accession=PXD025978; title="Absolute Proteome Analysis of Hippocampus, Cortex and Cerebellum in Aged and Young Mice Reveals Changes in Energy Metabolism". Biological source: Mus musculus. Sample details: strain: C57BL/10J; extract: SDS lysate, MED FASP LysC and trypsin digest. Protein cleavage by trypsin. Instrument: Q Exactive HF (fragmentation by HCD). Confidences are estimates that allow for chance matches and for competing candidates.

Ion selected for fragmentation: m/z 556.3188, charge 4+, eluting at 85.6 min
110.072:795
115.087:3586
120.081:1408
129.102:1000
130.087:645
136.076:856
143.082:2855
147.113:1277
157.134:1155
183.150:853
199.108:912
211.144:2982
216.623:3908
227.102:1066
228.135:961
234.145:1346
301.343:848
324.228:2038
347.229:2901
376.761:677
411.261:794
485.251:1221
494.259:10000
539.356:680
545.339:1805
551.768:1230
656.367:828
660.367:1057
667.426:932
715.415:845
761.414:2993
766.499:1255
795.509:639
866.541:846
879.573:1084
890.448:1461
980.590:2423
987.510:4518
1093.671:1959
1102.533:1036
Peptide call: AALNAVRLLVVDPETDERLK
Est. probability: 0.90
Modified residues: none | Formula: C97H168N28O31 | Intensity explained: 55% | Residues whose order the peaks leave open: N4-V11, E17-L19
Identified fragments: y1 = 147.11; y4 = 545.34; y5 = 660.37; y6 = 761.41; y7 = 890.45; y8 = 987.51; y8^2 = 494.26; y9 = 1102.53; y9^2 = 551.77; y17^3 = 656.37; b2 = 143.08; y1-H2O = 129.10; y1-NH3 = 130.09; y8-H2O^2 = 485.25; a2 = 115.09; internal-PE-CO = 199.11; internal-PE = 227.10; internal-LN = 228.14